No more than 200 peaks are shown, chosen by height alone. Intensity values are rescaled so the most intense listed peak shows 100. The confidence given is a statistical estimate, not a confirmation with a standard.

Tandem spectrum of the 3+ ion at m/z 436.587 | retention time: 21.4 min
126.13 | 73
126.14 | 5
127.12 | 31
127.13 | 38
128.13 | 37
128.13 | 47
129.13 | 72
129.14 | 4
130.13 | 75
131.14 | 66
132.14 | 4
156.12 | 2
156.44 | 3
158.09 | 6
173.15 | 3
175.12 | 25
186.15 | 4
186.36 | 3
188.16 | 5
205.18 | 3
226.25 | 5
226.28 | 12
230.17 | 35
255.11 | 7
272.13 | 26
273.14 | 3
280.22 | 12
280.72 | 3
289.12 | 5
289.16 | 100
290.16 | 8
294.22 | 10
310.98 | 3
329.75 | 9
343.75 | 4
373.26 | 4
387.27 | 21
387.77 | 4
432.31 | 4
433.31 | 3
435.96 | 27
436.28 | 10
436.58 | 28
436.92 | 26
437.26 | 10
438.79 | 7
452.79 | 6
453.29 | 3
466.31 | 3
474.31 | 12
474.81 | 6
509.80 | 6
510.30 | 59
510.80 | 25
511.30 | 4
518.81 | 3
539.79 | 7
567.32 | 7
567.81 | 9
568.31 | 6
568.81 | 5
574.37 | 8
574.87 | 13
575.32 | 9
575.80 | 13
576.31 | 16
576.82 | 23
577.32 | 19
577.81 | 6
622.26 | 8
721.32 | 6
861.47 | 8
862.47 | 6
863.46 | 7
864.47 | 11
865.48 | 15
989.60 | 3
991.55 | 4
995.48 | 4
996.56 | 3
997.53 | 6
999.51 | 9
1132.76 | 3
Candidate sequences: {"[+229.1629]-K[+229.1629]VSMDNR": 0.99}
Modifications: a TMT 6/10/11-plex tag on the N-terminus and a TMT 6/10/11-plex tag on K1 | Monoisotopic mass: 1306.7433 Da | Explained intensity: 70% | Protein match: eIF5-mimic protein 2 (BZW1, Q7L1Q6) | Protein positions: 208-214 | Order taken from the database: none
Peak assignments: reporter at 126.13, reporter at 127.12, reporter at 127.13, reporter at 128.13, reporter at 128.13, reporter at 129.13, reporter at 129.14, reporter at 130.13, reporter at 131.14, reporter iso1 at 132.14, y(1)-NH3 at 158.09, y(1) at 175.12, tag ion at 230.17, y(2)-NH3 at 272.13, y(2)-NH3 iso1 at 273.14, y(2) at 289.16, y(2) iso1 at 290.16, b(1) 2+ at 294.22, b(2) 2+ at 343.75, b(3) 2+ at 387.27, b(3) 2+ iso1 at 387.77, prec 3+ at 436.58, prec 3+ iso1 at 436.92, prec 3+ iso2 at 437.26, b(4) 2+ at 452.79, b(4) 2+ iso1 at 453.29, b(5) 2+ at 510.30, b(5) 2+ iso1 at 510.80, b(6) 2+ at 567.32, b(6) 2+ iso1 at 567.81, b(6) 2+ iso2 at 568.31, y(5) at 622.26, y(6) at 721.32

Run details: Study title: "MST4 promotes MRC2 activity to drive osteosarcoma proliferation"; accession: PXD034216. This sample is of Homo sapiens origin. The sample: strain: SaOS-2; material: osteosarcoma cells; tmt mix: MST4 overexpression and empty vector control, three replicates each. Digestion protease: trypsin. Peptides were fragmented with HCD and the spectra were recorded on Orbitrap Fusion.